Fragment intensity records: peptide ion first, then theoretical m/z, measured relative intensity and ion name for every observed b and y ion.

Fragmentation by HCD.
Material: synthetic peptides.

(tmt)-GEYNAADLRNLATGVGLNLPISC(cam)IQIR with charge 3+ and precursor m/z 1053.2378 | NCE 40
175.119 [42] <y1> | 287.192 [11] <b1>
288.203 [7] <y2> | 416.234 [30] <b2>
493.776 [1] <y8^2> | 529.346 [7] <y4>
579.298 [14] <b3> | 610.317 [6] <b9^2>
667.339 [5] <b10^2> | 689.376 [8] <y5>
693.341 [32] <b4> | 723.881 [4] <b11^2>
759.399 [8] <b12^2> | 764.378 [24] <b5>
776.408 [19] <y6> | 809.923 [4] <b13^2>
835.415 [22] <b6> | 838.434 [17] <b14^2>
887.968 [8] <b15^2> | 889.492 [8] <y7>
916.479 [26] <b16^2> | 950.442 [100] <b7>
973.021 [9] <b17^2> | 986.545 [63] <y8>
1030.042 [46] <b18^2> | 1063.526 [11] <b8>
1086.584 [12] <b19^2> | 1099.629 [14] <y9>
1104.636 [55] <y20^2> | 1191.653 [2] <b21^2>
1197.668 [5] <y22^2> | 1213.672 [16] <y10>
1233.187 [2] <y23^2> | 1326.756 [5] <y11>
1371.726 [2] <b24^2> | 1383.778 [15] <y12>
1482.846 [4] <y13> | 1492.297 [2] <b26^2>
1539.868 [7] <y14> | 1640.915 [6] <y15>
1711.952 [6] <y16> | 1939.079 [2] <y18>

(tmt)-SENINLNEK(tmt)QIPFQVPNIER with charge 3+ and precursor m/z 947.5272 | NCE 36
175.119 [20] <y1> | 304.162 [3] <y2>
317.202 [6] <b1> | 417.246 [2] <y3>
446.245 [10] <b2> | 531.289 [2] <y4>
550.298 [1] <y9^2> | 560.288 [14] <b3>
628.341 [32] <y5> | 673.372 [9] <b4>
727.410 [9] <y6> | 750.925 [25] <b9^2>
787.415 [13] <b5> | 814.954 [79] <b10^2>
849.499 [15] <y12^2> | 855.468 [6] <y7>
871.496 [53] <b11^2> | 900.499 [9] <b6>
914.020 [5] <y13^2> | 920.022 [2] <b12^2>
971.041 [6] <y14^2> | 993.557 [7] <b13^2>
1002.537 [7] <y8> | 1014.542 [7] <b7>
1027.583 [4] <y15^2> | 1057.586 [18] <b14^2>
1084.605 [7] <y16^2> | 1099.589 [100] <y9>
1107.120 [12] <b15^2> | 1141.147 [3] <y17^2>
1143.584 [9] <b8> | 1198.168 [5] <y18^2>
1212.674 [17] <y10> | 1262.690 [2] <y19^2>
1333.731 [11] <b19^2> | 1340.732 [9] <y11>
1628.901 [2] <b10> | 1697.990 [1] <y12>
1741.985 [2] <b11>

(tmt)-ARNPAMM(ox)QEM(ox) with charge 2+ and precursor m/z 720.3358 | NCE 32
166.053 [26] <y1> | 295.096 [15] <y2>
423.154 [5] <y3> | 435.745 [19] <b6^2>
457.308 [8] <b2> | 509.262 [13] <b7^2>
571.351 [28] <b3> | 573.292 [26] <b8^2>
637.813 [100] <b9^2> | 739.441 [19] <b5>
869.320 [10] <y7> | 870.482 [36] <b6>
1017.517 [13] <b7> | 1145.576 [9] <b8>
1274.618 [13] <b9>

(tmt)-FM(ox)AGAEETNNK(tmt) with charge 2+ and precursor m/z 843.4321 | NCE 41
376.276 [63] <y1> | 377.239 [100] <b1>
490.319 [46] <y2> | 524.274 [18] <b2>
595.311 [4] <b3> | 604.362 [58] <y3>
652.333 [7] <b4> | 705.409 [47] <y4>
723.370 [4] <b5> | 834.452 [29] <y5>
852.412 [6] <b6> | 963.494 [19] <y6>
981.455 [3] <b7> | 1034.532 [11] <y7>
1091.553 [28] <y8> | 1162.590 [21] <y9>

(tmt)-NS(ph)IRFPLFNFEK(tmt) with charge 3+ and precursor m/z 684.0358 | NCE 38
326.697 [4] <y3^2> | 344.213 [42] <b1>
376.276 [92] <y1> | 390.702 [100] <b4^2>
464.236 [23] <b5^2> | 505.318 [75] <y2>
511.211 [19] <b2> | 512.763 [9] <b6^2>
562.321 [10] <y7^2> | 569.305 [15] <b7^2>
635.855 [9] <y8^2> | 642.839 [12] <b8^2>
652.387 [89] <y3> | 699.860 [13] <b9^2>
713.906 [32] <y9^2> | 766.430 [72] <y4>
770.448 [98] <y10^2> | 780.397 [5] <b4>
837.916 [3] <b11^2> | 913.498 [43] <y5>
1026.582 [6] <y6> | 1123.635 [32] <y7>
1270.703 [14] <y8>

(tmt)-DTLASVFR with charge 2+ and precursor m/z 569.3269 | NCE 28
175.119 [100] <y1> | 322.187 [6] <y2>
345.197 [46] <b1> | 421.256 [3] <y3>
446.245 [15] <b2> | 508.288 [6] <y4>
559.329 [15] <b3> | 579.325 [13] <y5>
630.366 [24] <b4> | 692.409 [12] <y6>
717.398 [38] <b5> | 793.457 [35] <y7>
816.466 [38] <b6> | 963.535 [27] <b7>

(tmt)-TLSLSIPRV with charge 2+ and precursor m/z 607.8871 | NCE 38
274.187 [2] <y2> | 331.218 [41] <b1>
371.240 [26] <y3> | 444.302 [24] <b2>
484.324 [5] <y4> | 531.334 [26] <b3>
549.348 [51] <b8^2> | 571.356 [14] <y5>
644.418 [31] <b4> | 684.440 [11] <y6>
731.450 [100] <b5> | 771.472 [27] <y7>
844.534 [36] <b6> | 884.556 [32] <y8>
941.587 [4] <b7>